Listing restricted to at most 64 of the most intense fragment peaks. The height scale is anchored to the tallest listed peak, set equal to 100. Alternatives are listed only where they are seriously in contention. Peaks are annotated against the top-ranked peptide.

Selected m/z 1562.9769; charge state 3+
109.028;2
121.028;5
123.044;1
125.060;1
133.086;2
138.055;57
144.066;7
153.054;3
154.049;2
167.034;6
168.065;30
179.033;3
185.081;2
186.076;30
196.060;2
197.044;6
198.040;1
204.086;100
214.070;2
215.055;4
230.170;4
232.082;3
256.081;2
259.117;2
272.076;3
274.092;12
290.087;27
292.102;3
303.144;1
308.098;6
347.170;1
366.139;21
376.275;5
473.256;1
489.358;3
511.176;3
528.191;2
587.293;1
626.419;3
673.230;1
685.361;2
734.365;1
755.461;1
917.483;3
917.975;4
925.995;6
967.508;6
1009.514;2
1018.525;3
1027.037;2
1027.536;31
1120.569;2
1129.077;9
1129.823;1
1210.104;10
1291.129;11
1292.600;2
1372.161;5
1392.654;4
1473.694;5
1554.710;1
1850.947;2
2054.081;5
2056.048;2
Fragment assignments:
ion	m/z
HexNAc fragment oxonium	138.06
HexNAc fragment oxonium	144.07
HexNAc-2H2O oxonium	168.07
HexNAc-H2O oxonium	186.08
HexNAc oxonium	204.09
intact tag	230.17
NeuAc-H2O oxonium	274.09
NeuGc-H2O oxonium	290.09
NeuAc oxonium	292.10
NeuGc oxonium	308.10
HexHexNAc oxonium	366.14
y1+	376.28
b2+	473.26
y2+	489.36
Hex2HexNAc oxonium	528.19
b3+	587.29
y3+	626.42
Y1+++	685.36
b4+	734.37
y4+	755.46
Y0++	926.00
Y1++	1027.54
Y2++	1129.08
Y3++	1210.10
Y4++	1291.13
Y5++	1372.16
ID: (+229.16)-NENFN(+2835.97)FTEHLK(+229.16)
Match confidence: very likely
Mods: a TMT 6/10/11-plex tag on the N-terminus, an N-glycan of composition HexNAc4Hex7NeuAc2NeuGc1 on N5 and a TMT 6/10/11-plex tag on K11 | Chemical formula: C185[13C]8H302N26[15N]2O104 | Error: -6.9 ppm | Share of listed intensity explained: 79% | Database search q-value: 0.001 | Protein's organism: Bos taurus | Measured neutral mass: 4685.909 Da

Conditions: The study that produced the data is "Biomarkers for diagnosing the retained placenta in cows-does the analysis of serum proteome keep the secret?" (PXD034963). Organism: Bos taurus. The study asked whether the serum proteome of dairy cows reveals biomarkers of retained placenta. Serum collected 12-24 h after calving from 9 cows with retained placenta and 6 with physiologic puerperium was compared by TMT-labelled LC-MS/MS, with each run holding five samples plus a pooled internal standard. Experimental condition: material: serum; time: 12-24 h after calving; mixed groups: retained placenta and physiologic puerperium samples plus pooled internal standard. The digesting enzyme was trypsin. Acquisition instrument: Q Exactive.